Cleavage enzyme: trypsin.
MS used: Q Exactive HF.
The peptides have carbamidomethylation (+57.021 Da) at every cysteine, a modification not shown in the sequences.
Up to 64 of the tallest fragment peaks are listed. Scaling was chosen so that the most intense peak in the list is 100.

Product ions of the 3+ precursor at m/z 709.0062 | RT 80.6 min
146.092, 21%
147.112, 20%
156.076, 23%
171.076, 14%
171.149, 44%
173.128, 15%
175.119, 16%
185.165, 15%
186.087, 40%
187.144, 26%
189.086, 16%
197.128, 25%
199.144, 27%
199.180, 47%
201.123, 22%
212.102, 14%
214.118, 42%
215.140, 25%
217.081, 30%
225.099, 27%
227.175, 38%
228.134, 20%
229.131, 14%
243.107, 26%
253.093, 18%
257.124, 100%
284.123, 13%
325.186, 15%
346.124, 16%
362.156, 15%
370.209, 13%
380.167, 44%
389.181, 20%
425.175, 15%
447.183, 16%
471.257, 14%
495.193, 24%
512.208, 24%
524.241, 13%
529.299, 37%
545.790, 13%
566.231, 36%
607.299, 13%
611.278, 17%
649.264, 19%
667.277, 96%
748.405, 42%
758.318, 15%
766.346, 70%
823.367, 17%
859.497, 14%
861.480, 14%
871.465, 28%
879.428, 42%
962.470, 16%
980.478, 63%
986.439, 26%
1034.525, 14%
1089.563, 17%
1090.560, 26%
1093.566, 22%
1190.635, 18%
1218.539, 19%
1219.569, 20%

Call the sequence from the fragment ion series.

The precursor, m/z 709.0062 with charge state 3+, has neutral mass 2123.997 Da.

From a start of water plus a proton (19.018), the y ions read from the C-terminal end:
y1 156.076: +137.058 = H
y2 243.107: +87.031 = S
y3 380.167: +137.060 = H
y4 495.193: +115.026 = D
y5 566.231: +71.038 = A
y6 667.277: +101.046 = T
y7 766.346: +99.069 = V
y8 879.428: +113.082 = L/I
y9 980.478: +101.050 = T
y10 1093.566: +113.088 = L/I
How far from the last y ion to MH+? 1031.44 = an unread stretch

Starting from a proton (1.007), the b series reads from the N-terminus:
b(n) 257.124: +256.117 = possibly Q + Q
b(n) 370.209: +113.085 = L/I
b(n) 471.257: +101.048 = T

Between the cleavages of b 471.257 and y 1093.566, by the precursor mass: 561.19 = an unread stretch

That gives {256.117}LT{561.19}LTLVTADHSH; these steps do not settle the rest. Mass does not tell L from I, so L stands for either.

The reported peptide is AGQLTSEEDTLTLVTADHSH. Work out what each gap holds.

AGQ accounts for the 256.117 gap (calc. 256.117).
SEEDT accounts for the 561.19 gap (calc. 561.192).
The peptide's calculated mass is 2123.997 Da.

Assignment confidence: firm
Ions assigned:
156.076,y(1)
243.107,y(2)
380.167,y(3)
495.193,y(4)
566.231,y(5)
667.277,y(6)
766.346,y(7)
879.428,y(8)
980.478,y(9)
1093.566,y(10)
257.124,b(3)
370.209,b(4)
471.257,b(5)
225.099,y(2)-18
362.156,y(3)-18
649.264,y(6)-18
962.470,y(9)-18
229.131,a(3)
346.124,int(SEE)
425.175,int(TADH)